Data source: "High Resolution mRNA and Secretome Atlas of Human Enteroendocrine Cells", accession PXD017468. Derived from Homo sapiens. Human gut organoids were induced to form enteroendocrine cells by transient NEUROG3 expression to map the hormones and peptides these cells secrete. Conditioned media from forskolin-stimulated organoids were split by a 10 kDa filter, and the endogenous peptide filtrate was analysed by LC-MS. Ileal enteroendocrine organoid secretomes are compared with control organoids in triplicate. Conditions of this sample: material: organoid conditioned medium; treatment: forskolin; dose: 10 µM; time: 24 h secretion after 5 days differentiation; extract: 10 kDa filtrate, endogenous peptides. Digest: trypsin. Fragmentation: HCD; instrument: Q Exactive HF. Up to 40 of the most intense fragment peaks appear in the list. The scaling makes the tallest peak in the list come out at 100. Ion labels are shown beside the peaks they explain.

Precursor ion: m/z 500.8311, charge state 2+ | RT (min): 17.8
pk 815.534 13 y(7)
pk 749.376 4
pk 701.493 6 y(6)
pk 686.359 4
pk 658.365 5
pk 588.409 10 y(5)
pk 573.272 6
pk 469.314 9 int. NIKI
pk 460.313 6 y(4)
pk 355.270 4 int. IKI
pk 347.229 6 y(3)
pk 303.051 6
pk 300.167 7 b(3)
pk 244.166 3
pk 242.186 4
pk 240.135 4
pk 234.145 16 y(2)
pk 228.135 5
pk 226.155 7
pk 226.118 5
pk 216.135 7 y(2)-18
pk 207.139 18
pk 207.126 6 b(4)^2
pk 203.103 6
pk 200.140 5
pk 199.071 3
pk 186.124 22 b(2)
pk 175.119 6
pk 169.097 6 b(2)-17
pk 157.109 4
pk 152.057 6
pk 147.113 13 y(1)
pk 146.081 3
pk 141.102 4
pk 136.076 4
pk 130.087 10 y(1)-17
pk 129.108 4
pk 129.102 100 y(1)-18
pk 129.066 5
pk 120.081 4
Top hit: GKNIKIISK
Est. probability: 99%
Calculated mass: 999.6441 Da; Mass error: +3.6 ppm; Share of listed intensity explained: 66%; Cleavages seen: 7 of 8; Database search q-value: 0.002; Protein match: Pyruvate kinase PKM (PKM, P14618); Residues: 262-270; Organism: Homo sapiens; Neutral mass: 999.648 Da